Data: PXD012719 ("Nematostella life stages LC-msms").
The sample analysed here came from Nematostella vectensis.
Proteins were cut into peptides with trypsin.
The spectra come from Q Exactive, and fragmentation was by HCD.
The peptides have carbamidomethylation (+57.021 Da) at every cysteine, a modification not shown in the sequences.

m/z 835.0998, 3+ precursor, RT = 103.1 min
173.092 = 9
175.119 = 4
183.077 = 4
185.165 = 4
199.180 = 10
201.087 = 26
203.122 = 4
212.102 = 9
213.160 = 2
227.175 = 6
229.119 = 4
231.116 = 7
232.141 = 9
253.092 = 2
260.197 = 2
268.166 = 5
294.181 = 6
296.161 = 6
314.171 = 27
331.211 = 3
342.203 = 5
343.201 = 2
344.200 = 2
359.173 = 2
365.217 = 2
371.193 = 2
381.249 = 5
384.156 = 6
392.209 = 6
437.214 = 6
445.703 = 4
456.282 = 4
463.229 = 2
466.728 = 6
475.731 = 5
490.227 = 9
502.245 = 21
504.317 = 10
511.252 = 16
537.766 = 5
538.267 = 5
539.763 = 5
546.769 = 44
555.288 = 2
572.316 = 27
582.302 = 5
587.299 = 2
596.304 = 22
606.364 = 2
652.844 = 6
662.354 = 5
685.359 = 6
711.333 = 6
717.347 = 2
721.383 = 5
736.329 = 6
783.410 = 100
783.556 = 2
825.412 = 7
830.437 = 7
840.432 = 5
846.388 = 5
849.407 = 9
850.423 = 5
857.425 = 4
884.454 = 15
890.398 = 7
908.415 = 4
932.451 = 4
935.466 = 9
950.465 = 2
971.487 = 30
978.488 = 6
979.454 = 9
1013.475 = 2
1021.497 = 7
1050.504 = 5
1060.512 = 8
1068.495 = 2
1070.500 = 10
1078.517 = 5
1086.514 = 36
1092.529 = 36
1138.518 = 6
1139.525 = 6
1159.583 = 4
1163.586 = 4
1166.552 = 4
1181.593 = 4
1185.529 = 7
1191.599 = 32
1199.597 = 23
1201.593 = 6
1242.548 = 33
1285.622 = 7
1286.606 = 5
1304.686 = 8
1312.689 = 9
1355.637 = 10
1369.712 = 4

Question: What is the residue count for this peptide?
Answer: Length: 25 residues.

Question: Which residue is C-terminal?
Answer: Arginine (R)

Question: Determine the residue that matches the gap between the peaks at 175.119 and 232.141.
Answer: For a gap of 57.022, the match is glycine (G), with residue mass 57.021.

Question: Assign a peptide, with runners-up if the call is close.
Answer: IAHDPSDITAAVILDSTPNPGSVGR, probability 99%

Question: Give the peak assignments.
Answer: 173.09 int TA; 175.12 y1; 185.17 int VI-CO; 199.18 int IL-CO; 212.10 int PN; 213.16 int VI; 227.18 int IL; 229.12 int DI; 232.14 y2; 253.09 int HD; 331.21 y3; 342.20 int ILD; 392.21 y8^2; 437.21 b4; 466.73 b9-H2O^2; 475.73 b9^2; 502.25 b10-H2O^2; 511.25 b10^2; 537.77 b11-H2O^2; 538.27 b11-H2O^2 isotope; 546.77 b11^2; 555.29 y6-NH3; 572.32 y6; 587.30 b12-H2O^2; 596.30 b12^2; 652.84 b13^2; 736.33 b7; 783.41 y8; 849.41 b8; 884.45 y9; 932.45 b9-H2O; 950.47 b9; 971.49 y10; 1021.50 b10; 1068.50 y11-H2O; 1078.52 b22-NH3^2; 1086.51 y11; 1092.53 b11; 1181.59 y12-H2O; 1191.60 b12; 1199.60 y12; 1304.69 b13; 1312.69 y13

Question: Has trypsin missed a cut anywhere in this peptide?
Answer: No missed cleavages.

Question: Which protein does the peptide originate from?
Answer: Tudor domain-containing protein (NEMVEDRAFT_v1g247841, A7SWQ8), residues 468 to 492 (other genes whose proteins hold it: 1).

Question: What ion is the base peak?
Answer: m/z 783.410 corresponds to y8, i.e. the last 8 residues (PNPGSVGR), charge 1+.